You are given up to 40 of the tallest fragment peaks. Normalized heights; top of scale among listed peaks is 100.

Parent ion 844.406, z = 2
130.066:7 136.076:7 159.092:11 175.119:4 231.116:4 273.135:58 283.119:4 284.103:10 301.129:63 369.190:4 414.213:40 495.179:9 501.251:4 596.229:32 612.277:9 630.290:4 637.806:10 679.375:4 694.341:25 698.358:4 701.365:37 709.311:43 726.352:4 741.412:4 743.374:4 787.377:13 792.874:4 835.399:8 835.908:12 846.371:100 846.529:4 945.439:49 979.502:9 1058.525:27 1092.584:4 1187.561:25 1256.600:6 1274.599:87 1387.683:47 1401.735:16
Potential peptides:
- NWLSELVHLTC[Carbamidomethyl]C[Carbamidomethyl]R, probability 0.99
Theoretical neutral mass: 1686.7970 Da
Intensity explained: 89%
Cleavages seen: 11 of 12
Source protein: Glycerol-3-phosphate acyltransferase 3 (GPAT3, Q53EU6)
Precursor neutral mass: 1686.797 Da
Order taken from the database: none
What each peak is: 159.092 (imm(W)), 175.119 (y1), 273.135 (a2), 283.119 (b2-H2O), 284.103 (b2-NH3), 301.129 (b2), 414.213 (b3), 495.179 (y3), 501.251 (b4), 596.229 (y4), 612.277 (b5-H2O), 630.290 (b5), 637.806 (y10 2+), 694.341 (y11 2+), 709.311 (y5), 726.352 (b6-NH3), 743.374 (b6), 787.377 (y12 2+), 835.399 (precursor-H2O 2+), 835.908 (precursor-H2O 2+ 13C), 846.371 (y6), 945.439 (y7), 979.502 (b8), 1058.525 (y8), 1092.584 (b9), 1187.561 (y9), 1256.600 (y10-H2O), 1274.599 (y10), 1387.683 (y11)

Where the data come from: The biological source of the sample is Homo sapiens. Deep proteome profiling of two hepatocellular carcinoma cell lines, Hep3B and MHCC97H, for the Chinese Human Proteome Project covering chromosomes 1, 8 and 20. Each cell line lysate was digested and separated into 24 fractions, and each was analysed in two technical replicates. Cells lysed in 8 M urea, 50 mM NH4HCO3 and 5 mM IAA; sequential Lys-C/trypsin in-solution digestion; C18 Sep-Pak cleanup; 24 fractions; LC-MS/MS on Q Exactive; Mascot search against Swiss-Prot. The spectra were recorded with HCD fragmentation.